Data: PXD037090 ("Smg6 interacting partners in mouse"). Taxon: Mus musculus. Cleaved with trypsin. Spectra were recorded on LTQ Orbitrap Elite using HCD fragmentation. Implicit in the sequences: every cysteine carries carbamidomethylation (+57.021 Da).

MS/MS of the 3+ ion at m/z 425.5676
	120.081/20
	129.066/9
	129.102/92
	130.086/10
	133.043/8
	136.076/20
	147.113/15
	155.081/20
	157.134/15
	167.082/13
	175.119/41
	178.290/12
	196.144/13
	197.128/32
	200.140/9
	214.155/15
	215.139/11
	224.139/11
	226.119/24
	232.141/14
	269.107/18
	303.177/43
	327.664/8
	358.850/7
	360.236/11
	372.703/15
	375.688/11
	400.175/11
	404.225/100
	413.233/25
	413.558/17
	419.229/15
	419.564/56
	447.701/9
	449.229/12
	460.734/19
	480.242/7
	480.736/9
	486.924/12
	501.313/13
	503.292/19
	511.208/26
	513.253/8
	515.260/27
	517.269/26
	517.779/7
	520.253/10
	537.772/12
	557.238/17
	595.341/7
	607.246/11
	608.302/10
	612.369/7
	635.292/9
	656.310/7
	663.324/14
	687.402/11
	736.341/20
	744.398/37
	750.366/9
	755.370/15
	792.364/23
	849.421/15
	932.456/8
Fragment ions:
ion	m/z
y(4)	404.225
precursor-H2O 3+	419.564
y(3)	303.177
y(1)	175.119
y(7)	792.364
y(5)	503.292
y(8) 2+	460.734
a(2)	214.155
b(6)-NH3	755.370
y(2)	232.141
y(6)	663.324
b(2)-H2O	224.139
C(cam) immonium	133.043
b(5)	612.369
b(5)-NH3	595.341
Best hit: QLLKECVTAGR
Confidence: 99%
PTMs: only the fixed ones; Error: -0.2 ppm; Intensity explained: 33%; Bond coverage: 8 of 10; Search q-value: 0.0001; From protein: Cytoplasmic dynein 2 heavy chain 1 (Dync2h1, Q45VK7); Residues: 1513-1523; Species: Mus musculus; Residues whose order the peaks leave open: Q1-L3
Further peaks fit a co-eluting peptide: MHNQIPQITCDGKR (4+, m/z 425.21): b(2) 269.107, y(3) 360.236, b(4) 511.208, y(5) 635.292, y(6) 736.341, y(7) 849.421